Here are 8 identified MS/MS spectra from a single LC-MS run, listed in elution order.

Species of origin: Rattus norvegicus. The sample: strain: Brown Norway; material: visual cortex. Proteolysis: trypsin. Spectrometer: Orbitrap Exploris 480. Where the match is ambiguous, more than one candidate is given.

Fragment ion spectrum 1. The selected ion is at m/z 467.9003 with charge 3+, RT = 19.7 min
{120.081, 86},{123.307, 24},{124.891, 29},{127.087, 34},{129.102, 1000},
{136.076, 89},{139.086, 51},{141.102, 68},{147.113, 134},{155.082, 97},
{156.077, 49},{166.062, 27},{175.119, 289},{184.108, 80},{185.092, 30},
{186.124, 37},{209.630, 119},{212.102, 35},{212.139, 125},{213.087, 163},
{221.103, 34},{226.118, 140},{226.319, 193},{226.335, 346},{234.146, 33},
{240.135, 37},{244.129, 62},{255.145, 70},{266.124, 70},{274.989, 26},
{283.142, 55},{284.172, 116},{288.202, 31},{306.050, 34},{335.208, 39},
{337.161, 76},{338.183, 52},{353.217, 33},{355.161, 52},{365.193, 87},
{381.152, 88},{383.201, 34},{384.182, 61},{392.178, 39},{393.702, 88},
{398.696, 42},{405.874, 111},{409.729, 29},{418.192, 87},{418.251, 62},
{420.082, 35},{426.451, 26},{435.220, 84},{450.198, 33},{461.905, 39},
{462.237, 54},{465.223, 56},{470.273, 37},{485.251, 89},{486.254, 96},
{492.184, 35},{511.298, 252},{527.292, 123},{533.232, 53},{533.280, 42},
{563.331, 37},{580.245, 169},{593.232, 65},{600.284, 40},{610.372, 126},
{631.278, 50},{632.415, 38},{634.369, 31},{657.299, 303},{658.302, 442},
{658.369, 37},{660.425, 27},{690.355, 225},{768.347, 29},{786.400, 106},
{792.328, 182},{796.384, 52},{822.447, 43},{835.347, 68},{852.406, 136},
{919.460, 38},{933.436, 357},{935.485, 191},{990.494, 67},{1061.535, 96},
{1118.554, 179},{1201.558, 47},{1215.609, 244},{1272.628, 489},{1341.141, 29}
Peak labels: 147.11 [y1] | 284.17 [y2] | 511.30 [y5] | 610.37 [y6] | 822.45 [y8] | 337.16 [b3] | 465.22 [b4] | 580.25 [b5] | 792.33 [b7] | 129.10 [y1-H2O] | 919.46 [y9-H2O] | 461.91 [parent-H2O 3+] | 462.24 [parent-H2O 3+ isotope]
Putative peptide: AQHQDPDVGGLHK (highly likely, 90%)
Elemental formula: C59H92N20O20; Calculated monoisotopic mass: 1400.6797 Da; Order taken from the database: A1-H3, P6-D7, G9-L11

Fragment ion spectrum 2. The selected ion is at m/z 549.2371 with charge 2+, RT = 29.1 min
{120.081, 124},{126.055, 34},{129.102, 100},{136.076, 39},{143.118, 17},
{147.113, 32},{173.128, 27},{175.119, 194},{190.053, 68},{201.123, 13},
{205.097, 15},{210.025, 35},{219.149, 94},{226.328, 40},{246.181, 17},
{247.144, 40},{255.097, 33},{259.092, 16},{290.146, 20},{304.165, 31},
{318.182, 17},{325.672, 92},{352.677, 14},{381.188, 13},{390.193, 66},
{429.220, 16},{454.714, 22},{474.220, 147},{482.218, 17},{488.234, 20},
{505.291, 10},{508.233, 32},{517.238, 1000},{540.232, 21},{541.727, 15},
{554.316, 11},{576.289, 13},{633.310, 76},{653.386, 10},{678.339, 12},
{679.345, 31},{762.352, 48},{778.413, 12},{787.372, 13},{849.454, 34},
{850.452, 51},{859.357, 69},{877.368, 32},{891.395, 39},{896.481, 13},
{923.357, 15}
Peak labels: 175.12 [y1] | 290.15 [y2] | 325.67 [y5 2+] | 390.19 [y6 2+] | 454.71 [y7 2+] | 190.05 [b1] | 923.36 [b7] | 429.22 [y3-NH3] | 576.29 [y4-NH3] | 633.31 [y5-NH3] | 762.35 [y6-NH3] | 381.19 [y6-H2O 2+] | 891.40 [y7-NH3] | 255.10 [b2-CH4SO] | 859.36 [b7-CH4SO] | 517.24 [parent-CH4SO 2+] | 540.23 [parent-H2O 2+] | 120.08 [Imm-F]
Putative peptide: (ac)-M(ox)EEGFRDR (almost certain, 99%)
Elemental formula: C44H68N14O17S; Calculated monoisotopic mass: 1096.4608 Da; Order taken from the database: G4-R6

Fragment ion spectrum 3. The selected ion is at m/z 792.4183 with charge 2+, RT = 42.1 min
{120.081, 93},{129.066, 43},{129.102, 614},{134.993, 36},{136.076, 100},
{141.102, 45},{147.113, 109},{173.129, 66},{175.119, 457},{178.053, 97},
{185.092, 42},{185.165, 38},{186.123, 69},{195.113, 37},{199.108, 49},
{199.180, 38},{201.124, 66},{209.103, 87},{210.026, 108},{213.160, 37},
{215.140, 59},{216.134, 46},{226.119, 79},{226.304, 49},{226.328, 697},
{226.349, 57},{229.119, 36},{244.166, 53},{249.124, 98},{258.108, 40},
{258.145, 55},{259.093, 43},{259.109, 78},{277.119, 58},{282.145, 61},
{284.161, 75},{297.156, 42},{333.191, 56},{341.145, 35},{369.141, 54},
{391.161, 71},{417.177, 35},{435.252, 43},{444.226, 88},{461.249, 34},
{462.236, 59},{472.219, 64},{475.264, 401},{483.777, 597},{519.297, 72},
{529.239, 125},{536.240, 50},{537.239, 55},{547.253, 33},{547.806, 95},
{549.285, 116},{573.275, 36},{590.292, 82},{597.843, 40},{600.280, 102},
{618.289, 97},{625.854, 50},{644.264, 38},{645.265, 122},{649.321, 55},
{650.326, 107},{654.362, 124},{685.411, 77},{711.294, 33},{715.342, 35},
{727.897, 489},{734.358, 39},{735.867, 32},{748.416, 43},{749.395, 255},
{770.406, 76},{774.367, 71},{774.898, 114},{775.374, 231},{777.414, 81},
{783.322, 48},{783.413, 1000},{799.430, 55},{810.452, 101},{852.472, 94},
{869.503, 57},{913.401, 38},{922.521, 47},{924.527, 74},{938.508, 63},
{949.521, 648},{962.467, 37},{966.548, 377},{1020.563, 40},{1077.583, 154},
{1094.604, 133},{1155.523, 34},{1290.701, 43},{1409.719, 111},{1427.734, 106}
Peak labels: 175.12 [y1] | 685.41 [y6] | 869.50 [y8] | 435.25 [y8 2+] | 966.55 [y9] | 483.78 [y9 2+] | 519.30 [y10 2+] | 1094.60 [y11] | 547.81 [y11 2+] | 625.85 [y13 2+] | 654.36 [y14 2+] | 727.90 [y15 2+] | 277.12 [b2] | 391.16 [b4] | 547.25 [b6] | 618.29 [b7] | 715.34 [b8] | 1409.72 [b15] | 852.47 [y8-NH3] | 949.52 [y9-NH3] | 475.26 [y9-NH3 2+] | 1020.56 [y10-NH3] | 1077.58 [y11-NH3] | 1290.70 [y14-NH3] | 259.11 [b2-H2O] | 472.22 [b5-H2O] | 529.24 [b6-H2O] | 600.28 [b7-H2O] | 249.12 [a2] | 590.29 [a7] | 783.41 [parent-H2O 2+] | 129.07 [int GA] | 173.13 [int VT-CO] | 185.09 [int PS] | 195.11 [int PP] | 201.12 [int VT] | 226.12 [int GAP] | 258.15 [int GVT] | 282.15 [int PPS] | 120.08 [Imm-F]
Putative peptide: EFGGVGAPPSPGVTRR (almost certain, 99%)
Elemental formula: C69H110N22O21; Calculated monoisotopic mass: 1582.8216 Da; Order taken from the database: P9-S10, P11-R15

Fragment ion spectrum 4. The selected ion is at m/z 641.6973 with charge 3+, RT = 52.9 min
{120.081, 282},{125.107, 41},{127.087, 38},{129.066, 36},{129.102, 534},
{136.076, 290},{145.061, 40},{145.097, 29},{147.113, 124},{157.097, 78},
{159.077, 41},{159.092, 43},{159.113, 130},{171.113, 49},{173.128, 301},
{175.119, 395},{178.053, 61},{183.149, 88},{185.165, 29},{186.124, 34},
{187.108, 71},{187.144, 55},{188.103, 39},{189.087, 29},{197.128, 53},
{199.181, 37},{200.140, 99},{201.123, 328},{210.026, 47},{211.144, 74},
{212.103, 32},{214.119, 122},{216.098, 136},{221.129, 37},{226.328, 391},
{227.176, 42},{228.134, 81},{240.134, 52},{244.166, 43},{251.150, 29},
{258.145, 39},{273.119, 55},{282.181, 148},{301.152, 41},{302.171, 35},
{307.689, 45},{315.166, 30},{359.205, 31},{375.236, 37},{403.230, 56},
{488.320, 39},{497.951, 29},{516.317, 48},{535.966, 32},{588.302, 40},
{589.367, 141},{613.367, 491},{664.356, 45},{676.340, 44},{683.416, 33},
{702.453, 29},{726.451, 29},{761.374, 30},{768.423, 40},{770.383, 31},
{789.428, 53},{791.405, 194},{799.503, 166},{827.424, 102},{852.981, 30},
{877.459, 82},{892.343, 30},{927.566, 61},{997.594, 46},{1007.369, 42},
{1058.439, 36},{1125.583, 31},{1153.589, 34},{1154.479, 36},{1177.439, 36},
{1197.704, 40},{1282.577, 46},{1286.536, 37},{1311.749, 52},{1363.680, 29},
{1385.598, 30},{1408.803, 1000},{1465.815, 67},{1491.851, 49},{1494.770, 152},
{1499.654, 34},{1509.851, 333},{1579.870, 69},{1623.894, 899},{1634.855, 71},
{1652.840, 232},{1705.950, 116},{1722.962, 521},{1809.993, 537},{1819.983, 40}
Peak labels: 175.12 [y1] | 375.24 [y3] | 488.32 [y4] | 589.37 [y5] | 702.45 [y6] | 799.50 [y7] | 927.57 [y8] | 1197.70 [y10] | 1311.75 [y11] | 1408.80 [y12] | 1509.85 [y13] | 1623.89 [y14] | 1722.96 [y15] | 1809.99 [y16] | 201.12 [b2] | 1491.85 [y13-H2O] | 1705.95 [y15-NH3] | 852.98 [y15-H2O 2+] | 282.18 [b3-H2O] | 173.13 [a2] | 159.11 [int SV-CO] | 183.15 [int PL-CO] | 186.12 [int VN-CO] | 187.11 [int SV] | 188.10 [int NT-CO] | 211.14 [int PL] | 212.10 [int PN] | 214.12 [int VN] | 216.10 [int NT] | 301.15 [int SVN] | 315.17 [int VNT]
Putative peptide: LSVNTPNNRQPLTITVR (almost certain, 99%)
Elemental formula: C82H143N27O26; Calculated monoisotopic mass: 1922.0698 Da; Order taken from the database: N8-R9, T15-V16
Likely co-fragmented peptide: SGQASPSRPESPRPPFDL (3+, m/z 642.32): 145.06 [b2] | 273.12 [b3] | 588.30 [y5] | 1494.77 [y13] | 1652.84 [y15]

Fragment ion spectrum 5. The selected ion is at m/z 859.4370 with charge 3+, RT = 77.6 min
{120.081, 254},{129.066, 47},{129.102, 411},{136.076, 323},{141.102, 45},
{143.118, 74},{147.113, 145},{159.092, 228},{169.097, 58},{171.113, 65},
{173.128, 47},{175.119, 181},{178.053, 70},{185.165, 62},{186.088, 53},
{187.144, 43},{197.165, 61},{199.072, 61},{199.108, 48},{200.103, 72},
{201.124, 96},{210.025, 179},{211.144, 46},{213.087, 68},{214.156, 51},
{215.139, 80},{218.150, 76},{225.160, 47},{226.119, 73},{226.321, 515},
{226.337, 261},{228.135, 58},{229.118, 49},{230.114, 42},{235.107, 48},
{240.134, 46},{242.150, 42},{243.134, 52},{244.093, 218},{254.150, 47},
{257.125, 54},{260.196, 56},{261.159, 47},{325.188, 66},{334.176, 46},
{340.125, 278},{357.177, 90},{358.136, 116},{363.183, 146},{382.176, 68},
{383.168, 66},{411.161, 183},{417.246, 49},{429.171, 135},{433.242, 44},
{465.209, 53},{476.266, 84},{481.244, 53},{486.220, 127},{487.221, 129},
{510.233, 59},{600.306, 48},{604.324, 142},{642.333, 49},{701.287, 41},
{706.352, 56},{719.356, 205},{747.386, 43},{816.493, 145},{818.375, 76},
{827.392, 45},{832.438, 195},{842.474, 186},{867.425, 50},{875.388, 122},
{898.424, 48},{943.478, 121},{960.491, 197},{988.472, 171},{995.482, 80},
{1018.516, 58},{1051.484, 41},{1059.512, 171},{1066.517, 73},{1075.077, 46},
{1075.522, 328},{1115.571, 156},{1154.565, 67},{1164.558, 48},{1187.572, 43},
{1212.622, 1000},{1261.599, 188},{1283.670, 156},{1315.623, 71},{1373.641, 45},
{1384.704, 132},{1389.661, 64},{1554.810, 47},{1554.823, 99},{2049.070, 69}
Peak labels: 147.11 [y1] | 218.15 [y2] | 417.25 [y4] | 1018.52 [y10] | 1115.57 [y11] | 1212.62 [y12] | 1283.67 [y13] | 642.33 [y13 2+] | 1384.70 [y14] | 1554.81 [y16] | 2049.07 [y20] | 244.09 [b2] | 358.14 [b3] | 429.17 [b4] | 129.10 [y1-H2O] | 201.12 [y2-NH3] | 943.48 [y9-H2O] | 340.13 [b3-H2O] | 411.16 [b4-H2O] | 510.23 [b5-H2O] | 334.18 [int AVY] | 382.18 [int YAF] | 481.24 [int VYAF] | 120.08 [Imm-F] | 136.08 [Imm-Y]
Putative peptide: ENNAVYAFLGLTAPPGSKEAEAQAK (almost certain, 99%)
Elemental formula: C114H178N30O38; Calculated monoisotopic mass: 2575.2918 Da; Order taken from the database: E1-N2, Y6-L9, G10-L11, G16-E21, A22-Q23

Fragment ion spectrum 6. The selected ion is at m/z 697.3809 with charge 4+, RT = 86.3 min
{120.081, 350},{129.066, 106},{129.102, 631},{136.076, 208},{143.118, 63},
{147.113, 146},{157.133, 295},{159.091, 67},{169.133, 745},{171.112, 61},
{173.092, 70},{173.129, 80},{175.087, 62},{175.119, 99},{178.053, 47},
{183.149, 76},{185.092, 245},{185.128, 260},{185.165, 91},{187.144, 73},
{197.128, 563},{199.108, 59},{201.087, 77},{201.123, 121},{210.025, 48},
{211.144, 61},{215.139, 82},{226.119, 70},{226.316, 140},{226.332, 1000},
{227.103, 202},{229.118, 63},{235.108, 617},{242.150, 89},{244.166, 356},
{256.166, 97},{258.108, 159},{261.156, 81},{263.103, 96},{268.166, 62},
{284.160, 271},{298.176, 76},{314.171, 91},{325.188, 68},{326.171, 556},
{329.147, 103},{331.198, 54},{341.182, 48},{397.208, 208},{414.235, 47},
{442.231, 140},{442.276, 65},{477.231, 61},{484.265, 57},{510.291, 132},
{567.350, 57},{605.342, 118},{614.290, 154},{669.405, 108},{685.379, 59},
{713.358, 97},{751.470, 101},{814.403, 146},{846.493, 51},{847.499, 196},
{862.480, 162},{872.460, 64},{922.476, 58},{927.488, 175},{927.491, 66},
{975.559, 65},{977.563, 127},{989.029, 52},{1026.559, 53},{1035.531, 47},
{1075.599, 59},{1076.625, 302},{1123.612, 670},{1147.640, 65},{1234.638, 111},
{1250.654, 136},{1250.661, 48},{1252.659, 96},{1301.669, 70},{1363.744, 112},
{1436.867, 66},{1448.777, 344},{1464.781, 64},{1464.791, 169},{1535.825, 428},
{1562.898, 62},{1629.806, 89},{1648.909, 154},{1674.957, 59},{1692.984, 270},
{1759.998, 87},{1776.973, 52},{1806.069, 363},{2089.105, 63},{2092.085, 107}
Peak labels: 147.11 [y1] | 261.16 [y2] | 477.23 [y4] | 614.29 [y5] | 713.36 [y6] | 814.40 [y7] | 927.49 [y8] | 1026.56 [y9] | 1123.61 [y10] | 1252.66 [y11] | 1448.78 [y13] | 263.10 [b2] | 129.10 [y1-H2O] | 1234.64 [y11-H2O] | 442.23 [b8-NH3 2+] | 872.46 [b16-NH3 2+] | 235.11 [a2] | 314.17 [int EAI] | 326.17 [int PVE] | 397.21 [int PVEA] | 510.29 [int PVEAI] | 120.08 [Imm-F]
Putative peptide: DFPVEAIKLPEVPVEPVLTVHSENK (almost certain, 99%)
Elemental formula: C128H204N30O39; Calculated monoisotopic mass: 2785.4902 Da; Order taken from the database: D1-F2, P3-V12, P13-V14, S22-E23

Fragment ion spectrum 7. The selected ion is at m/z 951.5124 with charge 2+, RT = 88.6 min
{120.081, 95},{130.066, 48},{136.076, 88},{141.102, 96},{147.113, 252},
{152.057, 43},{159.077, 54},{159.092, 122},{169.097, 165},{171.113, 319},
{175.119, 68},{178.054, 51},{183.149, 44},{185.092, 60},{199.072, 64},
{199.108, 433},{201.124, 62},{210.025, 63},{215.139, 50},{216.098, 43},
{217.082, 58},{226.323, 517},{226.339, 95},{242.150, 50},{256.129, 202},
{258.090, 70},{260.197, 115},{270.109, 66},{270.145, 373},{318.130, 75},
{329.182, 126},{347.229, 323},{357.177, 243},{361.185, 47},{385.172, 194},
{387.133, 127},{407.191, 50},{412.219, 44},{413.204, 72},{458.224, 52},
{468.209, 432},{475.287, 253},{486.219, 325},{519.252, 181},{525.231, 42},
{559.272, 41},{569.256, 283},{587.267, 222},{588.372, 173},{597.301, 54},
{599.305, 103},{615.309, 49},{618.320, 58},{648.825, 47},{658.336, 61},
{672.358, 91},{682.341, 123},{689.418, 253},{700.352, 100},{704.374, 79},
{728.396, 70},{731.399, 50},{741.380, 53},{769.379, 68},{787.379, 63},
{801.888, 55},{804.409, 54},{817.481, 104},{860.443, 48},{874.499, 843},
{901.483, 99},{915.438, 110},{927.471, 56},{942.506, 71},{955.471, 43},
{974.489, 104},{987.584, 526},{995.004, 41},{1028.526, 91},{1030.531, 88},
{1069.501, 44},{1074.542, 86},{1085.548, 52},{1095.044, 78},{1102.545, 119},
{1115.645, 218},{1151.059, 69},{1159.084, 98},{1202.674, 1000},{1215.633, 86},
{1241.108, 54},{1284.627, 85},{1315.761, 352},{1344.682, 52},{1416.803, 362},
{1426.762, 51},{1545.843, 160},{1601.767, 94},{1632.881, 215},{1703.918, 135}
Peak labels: 147.11 [y1] | 260.20 [y2] | 347.23 [y3] | 475.29 [y4] | 588.37 [y5] | 689.42 [y6] | 817.48 [y7] | 874.50 [y8] | 987.58 [y9] | 1115.65 [y10] | 1202.67 [y11] | 1315.76 [y12] | 1416.80 [y13] | 1545.84 [y14] | 1632.88 [y15] | 1703.92 [y16] | 199.11 [b2] | 270.15 [b3] | 357.18 [b4] | 486.22 [b5] | 587.27 [b6] | 700.35 [b7] | 787.38 [b8] | 915.44 [b9] | 1028.53 [b10] | 1085.55 [b11] | 468.21 [b5-H2O] | 569.26 [b6-H2O] | 682.34 [b7-H2O] | 769.38 [b8-H2O] | 171.11 [a2] | 242.15 [a3] | 329.18 [a4] | 458.22 [a5] | 559.27 [a6] | 672.36 [a7] | 942.51 [parent-H2O 2+] | 141.10 [int PA-CO] | 159.08 [int AS] | 169.10 [int PA] | 199.07 [int SE-H2O] | 201.12 [int LS] | 215.14 [int TL] | 216.10 [int SQ] | 217.08 [int SE] | 256.13 [int PAS] | 318.13 [int SET] | 385.17 [int PASE] | 599.31 [int PASETL]
Putative peptide: TPASETLSQLGQTLQSLK (almost certain, 99%)
Elemental formula: C81H140N22O30; Calculated monoisotopic mass: 1901.0106 Da; Order taken from the database: T1-P2

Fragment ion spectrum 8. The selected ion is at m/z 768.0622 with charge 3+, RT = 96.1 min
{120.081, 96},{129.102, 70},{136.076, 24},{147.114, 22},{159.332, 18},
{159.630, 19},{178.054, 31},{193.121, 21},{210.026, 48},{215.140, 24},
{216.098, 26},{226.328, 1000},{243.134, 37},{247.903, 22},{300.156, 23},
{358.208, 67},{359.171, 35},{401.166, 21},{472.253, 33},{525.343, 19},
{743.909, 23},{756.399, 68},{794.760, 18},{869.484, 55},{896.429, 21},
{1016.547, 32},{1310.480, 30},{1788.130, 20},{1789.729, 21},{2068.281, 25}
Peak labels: 147.11 [y1] | 358.21 [y3] | 472.25 [y4] | 756.40 [y7] | 869.48 [y8] | 1016.55 [y9] | 243.13 [b2] | 300.16 [b3] | 129.10 [y1-H2O] | 215.14 [a2] | 359.17 [int PFN] | 120.08 [Imm-F]
Putative peptide: IEGSEPTTPFNLFIGNLNPNK (highly likely, 90%)
Elemental formula: C104H160N26O33; Calculated monoisotopic mass: 2301.1641 Da; Order taken from the database: I1-E2, S4-L12, G15-L17, P19-N20